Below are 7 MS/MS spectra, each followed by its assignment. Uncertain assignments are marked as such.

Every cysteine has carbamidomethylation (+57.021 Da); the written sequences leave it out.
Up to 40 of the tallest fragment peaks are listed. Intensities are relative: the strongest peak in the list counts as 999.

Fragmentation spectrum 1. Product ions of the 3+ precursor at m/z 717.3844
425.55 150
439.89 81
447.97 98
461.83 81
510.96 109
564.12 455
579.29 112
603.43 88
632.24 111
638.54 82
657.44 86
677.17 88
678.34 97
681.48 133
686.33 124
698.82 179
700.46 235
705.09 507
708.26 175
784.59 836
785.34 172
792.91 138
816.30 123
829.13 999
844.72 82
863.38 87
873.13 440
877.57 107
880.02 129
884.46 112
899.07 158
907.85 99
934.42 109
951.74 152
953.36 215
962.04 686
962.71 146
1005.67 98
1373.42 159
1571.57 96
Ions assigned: [(564.12, "y6"), (677.17, "y7"), (877.57, "y9"), (934.42, "y10"), (1005.67, "y11"), (962.04, "y19++"), (816.30, "b7"), (829.13, "b16++"), (873.13, "b17++"), (686.33, "b6-NH3")]
Match: NIYAQLIDDVAGVTLASASTK
Reliability: 90%
Modifications: none | Share of listed intensity explained: 40% | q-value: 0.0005 | Observed mass: 2149.131 Da

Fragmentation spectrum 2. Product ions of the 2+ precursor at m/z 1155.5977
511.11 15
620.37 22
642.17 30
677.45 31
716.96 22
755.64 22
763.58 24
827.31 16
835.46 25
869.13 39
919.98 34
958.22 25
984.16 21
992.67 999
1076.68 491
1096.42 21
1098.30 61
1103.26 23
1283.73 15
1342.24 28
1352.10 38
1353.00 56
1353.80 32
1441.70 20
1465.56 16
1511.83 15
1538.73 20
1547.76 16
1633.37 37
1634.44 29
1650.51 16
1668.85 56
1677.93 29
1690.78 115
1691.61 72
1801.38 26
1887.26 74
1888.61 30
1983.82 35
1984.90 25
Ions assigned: [(511.11, "y4"), (642.17, "y5"), (869.13, "y7"), (1096.42, "y9"), (1690.78, "y16"), (1983.82, "y19"), (992.67, "y19++"), (1076.68, "y21++"), (620.37, "b7"), (677.45, "b8"), (958.22, "b11"), (1441.70, "b16"), (1668.85, "b18"), (827.31, "b10-H2O"), (1538.73, "b17-NH3"), (1691.61, "y16 13C"), (1984.90, "y19 13C")]
Match: ASPAPPVGPALGQAQVNIMGFCK
Reliability: 99%
Modifications: only the fixed ones | Share of listed intensity explained: 75% | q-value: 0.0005 | Observed mass: 2309.181 Da

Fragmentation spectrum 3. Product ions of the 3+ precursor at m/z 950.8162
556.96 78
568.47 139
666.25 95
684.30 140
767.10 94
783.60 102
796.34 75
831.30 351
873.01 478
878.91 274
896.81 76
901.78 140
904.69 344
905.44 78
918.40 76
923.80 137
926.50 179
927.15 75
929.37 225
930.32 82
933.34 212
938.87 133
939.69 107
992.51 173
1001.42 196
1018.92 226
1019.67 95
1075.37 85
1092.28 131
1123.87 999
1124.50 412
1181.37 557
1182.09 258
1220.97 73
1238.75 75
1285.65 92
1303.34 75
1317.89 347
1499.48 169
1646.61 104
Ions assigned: [(767.10, "y13++"), (904.69, "y15++"), (1018.92, "y17++"), (1124.50, "y19++"), (1181.37, "y20++"), (1317.89, "y23++"), (878.91, "y23+++"), (896.81, "b16++"), (1303.34, "b23++"), (873.01, "y23-H2O+++"), (796.34, "b8-H2O"), (1646.61, "b15-H2O"), (1001.42, "b18-H2O++"), (684.30, "y6 or b7-NH3"), (831.30, "y7 or y14++"), (926.50, "y8-H2O or b9-NH3")]
Match: ESTGNDPLEVFEQAM(ox)KNIM(ox)PVLEVK
Reliability: 90%
Modifications: oxidation on M15 and oxidation on M19 | Share of listed intensity explained: 51% | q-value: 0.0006 | Observed mass: 2849.427 Da

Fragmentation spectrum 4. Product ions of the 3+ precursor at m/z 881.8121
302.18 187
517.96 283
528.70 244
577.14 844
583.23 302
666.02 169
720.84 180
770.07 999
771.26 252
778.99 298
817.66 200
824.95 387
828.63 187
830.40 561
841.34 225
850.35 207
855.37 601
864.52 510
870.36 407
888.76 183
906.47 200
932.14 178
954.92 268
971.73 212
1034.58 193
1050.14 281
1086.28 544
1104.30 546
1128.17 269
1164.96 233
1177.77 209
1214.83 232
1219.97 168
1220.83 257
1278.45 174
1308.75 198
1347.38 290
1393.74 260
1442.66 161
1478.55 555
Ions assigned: [(855.37, "y9"), (583.23, "y13++"), (720.84, "y15++"), (770.07, "y16++"), (870.36, "y18++"), (1104.30, "b11"), (666.02, "b13++"), (1478.55, "b14"), (1220.83, "b25++"), (1086.28, "b11-H2O")]
Match: ALSGM(ox)DSLLSIVQM(ox)PGGVPVATVAIGK
Reliability: 60%
Observed mass: 2642.414 Da

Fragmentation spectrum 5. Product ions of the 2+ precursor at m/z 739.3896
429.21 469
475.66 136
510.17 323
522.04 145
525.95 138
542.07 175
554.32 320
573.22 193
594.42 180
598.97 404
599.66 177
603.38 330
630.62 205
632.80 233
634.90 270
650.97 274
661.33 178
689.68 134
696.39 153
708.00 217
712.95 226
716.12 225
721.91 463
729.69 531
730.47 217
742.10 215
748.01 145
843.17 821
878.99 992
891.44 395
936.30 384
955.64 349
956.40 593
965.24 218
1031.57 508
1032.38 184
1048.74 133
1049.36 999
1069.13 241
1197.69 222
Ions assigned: [(429.21, "y5"), (542.07, "y6"), (598.97, "y7"), (843.17, "y9"), (956.40, "y10"), (522.04, "b4"), (634.90, "b5"), (748.01, "b6"), (936.30, "b8"), (1049.36, "b9")]
Match: M(ox)M(ox)NLIIMGLPGAGK
Reliability: 90%
Modifications: oxidation on M1 and oxidation on M2 | Share of listed intensity explained: 35% | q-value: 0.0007 | Observed mass: 1476.765 Da

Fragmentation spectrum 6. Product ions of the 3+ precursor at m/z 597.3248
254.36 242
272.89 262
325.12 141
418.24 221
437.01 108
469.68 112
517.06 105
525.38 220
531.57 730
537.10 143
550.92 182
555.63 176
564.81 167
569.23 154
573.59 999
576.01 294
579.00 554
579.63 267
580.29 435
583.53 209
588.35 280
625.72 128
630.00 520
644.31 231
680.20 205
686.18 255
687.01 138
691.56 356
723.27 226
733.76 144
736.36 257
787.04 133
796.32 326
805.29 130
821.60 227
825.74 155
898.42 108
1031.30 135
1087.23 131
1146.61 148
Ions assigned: [(418.24, "y3"), (531.57, "y4"), (644.31, "y5"), (437.01, "y7++"), (1146.61, "b10"), (564.81, "b10-H2O++"), (573.59, "b10++ or y14+++")]
Match: AM(ox)LRDLTTDLLINER
Reliability: 90%
Modifications: oxidation on M2 | Share of listed intensity explained: 26% | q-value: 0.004 | Observed mass: 1788.953 Da

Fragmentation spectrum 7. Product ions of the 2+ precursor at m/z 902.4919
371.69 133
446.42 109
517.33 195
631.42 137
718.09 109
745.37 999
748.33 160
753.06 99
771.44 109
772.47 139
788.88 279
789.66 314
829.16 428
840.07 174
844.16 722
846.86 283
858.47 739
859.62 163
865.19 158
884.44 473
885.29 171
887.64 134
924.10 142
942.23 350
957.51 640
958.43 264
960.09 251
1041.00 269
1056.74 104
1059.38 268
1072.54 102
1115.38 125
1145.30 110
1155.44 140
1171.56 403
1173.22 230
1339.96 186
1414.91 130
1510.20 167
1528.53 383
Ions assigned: [(517.33, "y5"), (631.42, "y6"), (745.37, "y7"), (844.16, "y8"), (957.51, "y9"), (1171.56, "y11"), (748.33, "b7"), (1059.38, "b10"), (1528.53, "b15"), (772.47, "y15-H2O++"), (942.23, "b9-H2O"), (1155.44, "b11-H2O"), (829.16, "b8-H2O or y16-H2O++"), (958.43, "y9 13C")]
Match: ELFGSVDVLVNNAGITR
Reliability: 99%
Modifications: none | Share of listed intensity explained: 50% | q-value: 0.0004 | Observed mass: 1802.969 Da

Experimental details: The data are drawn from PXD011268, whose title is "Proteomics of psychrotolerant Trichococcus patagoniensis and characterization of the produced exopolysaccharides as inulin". This one is from Trichococcus patagoniensis. Digested with trypsin. MS instrument: LTQ Orbitrap | fragmentation: CID. MS2 resolution: low (0.5 m/z tolerance).